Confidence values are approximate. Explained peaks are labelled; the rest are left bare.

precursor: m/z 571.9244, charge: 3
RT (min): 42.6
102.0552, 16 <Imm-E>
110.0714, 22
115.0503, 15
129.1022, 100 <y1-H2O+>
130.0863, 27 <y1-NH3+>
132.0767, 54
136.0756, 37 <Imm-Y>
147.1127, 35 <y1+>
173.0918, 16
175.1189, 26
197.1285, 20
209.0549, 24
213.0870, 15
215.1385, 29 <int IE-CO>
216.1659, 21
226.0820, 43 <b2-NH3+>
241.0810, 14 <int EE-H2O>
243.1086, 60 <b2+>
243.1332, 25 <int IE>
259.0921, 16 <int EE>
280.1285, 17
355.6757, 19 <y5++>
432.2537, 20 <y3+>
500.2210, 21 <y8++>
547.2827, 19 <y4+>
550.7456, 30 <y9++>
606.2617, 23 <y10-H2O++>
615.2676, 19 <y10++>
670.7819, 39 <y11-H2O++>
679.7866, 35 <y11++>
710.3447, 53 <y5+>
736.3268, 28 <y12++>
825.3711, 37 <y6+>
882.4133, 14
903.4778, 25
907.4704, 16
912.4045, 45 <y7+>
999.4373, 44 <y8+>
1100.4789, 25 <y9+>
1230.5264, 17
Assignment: NQIEETSSDYDREK
Certainty: 99%
Modified residues: none
Chemical formula: C69H108N20O31
Calculated monoisotopic mass: 1712.7489 Da
Intensity explained: 74%
Cleavages seen: 11 of 13
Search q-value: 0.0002
Measured neutral mass: 1712.751 Da
Stretches of unproven order: N1-Q2, R12-E13

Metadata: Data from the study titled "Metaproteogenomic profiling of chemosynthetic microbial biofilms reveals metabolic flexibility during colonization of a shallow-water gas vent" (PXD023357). Conditions of this sample: organism: microbial mat metagenome (Epsilon- and Gammaproteobacteria); material: filamentous microbial biofilm; setting: shallow-water marine gas vent, about 3 m depth; extract: total protein, Laemmli buffer and urea, in-gel trypsin digest; method: label-free nanoLC-MS/MS, C18, Q Exactive HF, data-dependent acquisition. Digested with trypsin.